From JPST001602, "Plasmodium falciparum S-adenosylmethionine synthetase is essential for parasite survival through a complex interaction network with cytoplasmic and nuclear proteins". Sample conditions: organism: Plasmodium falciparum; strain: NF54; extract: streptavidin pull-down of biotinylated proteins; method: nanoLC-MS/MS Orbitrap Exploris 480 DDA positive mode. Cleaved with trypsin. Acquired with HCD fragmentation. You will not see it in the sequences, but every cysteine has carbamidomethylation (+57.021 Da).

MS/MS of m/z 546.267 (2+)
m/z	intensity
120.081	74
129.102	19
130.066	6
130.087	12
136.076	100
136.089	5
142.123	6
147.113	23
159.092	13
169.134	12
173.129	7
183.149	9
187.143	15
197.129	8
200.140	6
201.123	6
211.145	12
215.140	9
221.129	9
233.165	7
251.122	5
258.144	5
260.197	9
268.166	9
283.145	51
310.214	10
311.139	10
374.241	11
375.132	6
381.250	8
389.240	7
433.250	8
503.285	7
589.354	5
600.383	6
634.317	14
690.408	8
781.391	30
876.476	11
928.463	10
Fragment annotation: y1 +K 147.11 | y2 +L 260.20 | y3 +N 374.24 | y4 +E 503.29 | y5 +M 634.32 | y6 +F 781.39 | y7 +F 928.46 | b2 +YF 311.14 | y1-H2O 129.10 | y1-NH3 130.09 | a2 283.15 | internal-MEN 375.13 | immonium F 120.08 | immonium Y 136.08
Best candidate: YFFMENLK
Conf.: high
Molecular formula: C53H74N10O13S
Monoisotopic mass: 1090.5158 Da
Bond coverage: 7 of 7
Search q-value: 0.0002